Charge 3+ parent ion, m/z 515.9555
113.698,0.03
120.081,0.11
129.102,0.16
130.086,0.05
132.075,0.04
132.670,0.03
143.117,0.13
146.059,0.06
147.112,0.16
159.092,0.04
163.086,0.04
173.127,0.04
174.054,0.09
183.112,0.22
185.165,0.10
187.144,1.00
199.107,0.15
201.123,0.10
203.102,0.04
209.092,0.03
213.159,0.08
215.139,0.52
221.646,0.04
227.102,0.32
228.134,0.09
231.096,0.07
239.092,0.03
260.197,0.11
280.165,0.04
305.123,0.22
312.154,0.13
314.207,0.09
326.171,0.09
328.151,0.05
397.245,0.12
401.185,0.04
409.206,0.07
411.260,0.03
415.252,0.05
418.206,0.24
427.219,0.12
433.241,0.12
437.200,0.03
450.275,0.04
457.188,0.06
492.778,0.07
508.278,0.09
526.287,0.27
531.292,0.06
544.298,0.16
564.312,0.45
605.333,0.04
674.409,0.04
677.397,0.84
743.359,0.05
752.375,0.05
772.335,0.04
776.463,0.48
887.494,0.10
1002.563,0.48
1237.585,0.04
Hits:
- TLVTEPEVINW[Trp->Kynurenin]IK - 90%
Chemical formula: C71H116N16O22 | Protein's organism: Flavobacterium johnsoniae | Precursor neutral mass: 1544.845 Da | Residues whose order the peaks leave open: T1-L2, P6-E7
Interpreted peaks: 147.11 (y1), 260.20 (y2), 450.28 (y3), 564.31 (y4), 677.40 (y5), 776.46 (y6), 1002.56 (y8), 215.14 (b2), 314.21 (b3), 415.25 (b4), 544.30 (b5), 129.10 (y1-18), 130.09 (y1-17), 433.24 (y3-17), 887.49 (y7-18), 492.78 (y8-18(2+)), 397.25 (b4-18), 526.29 (b5-18), 752.38 (b7-18), 187.14 (a2), 173.13 (int(VT-28)), 183.11 (int(VT-18)), 185.17 (int(LV-28)), 199.11 (int(EP-28)), 201.12 (int(VT)), 203.10 (int(TE-28)), 209.09 (int(EP-18)), 213.16 (int(LV)), 227.10 (int(EP)), 228.13 (int(IN)), 231.10 (int(TE)), 305.12 (int(NW[Trp->Kynurenin])), 326.17 (int(PEV)), 328.15 (int(TEP)), 418.21 (int(INW[Trp->Kynurenin])), 427.22 (int(VTEP)), 457.19 (int(TEPE)), 531.29 (int(INW[Trp->Kynurenin]I)), 159.09 (imm(W))

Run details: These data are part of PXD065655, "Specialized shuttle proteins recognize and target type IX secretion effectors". The analysed material came from Flavobacterium johnsoniae. Conditions of this sample: strain: CJ1827 (streptomycin-resistant derivative of ATCC 17061); material: cell lysate; medium: Casitone Yeast Extract (CYE); extract: anti-GFP co-immunoprecipitation after DSSO cross-linking. The peptides result from digestion with trypsin. Spectra from Q Exactive Plus. Note that fragments of known charge are reported as if singly charged.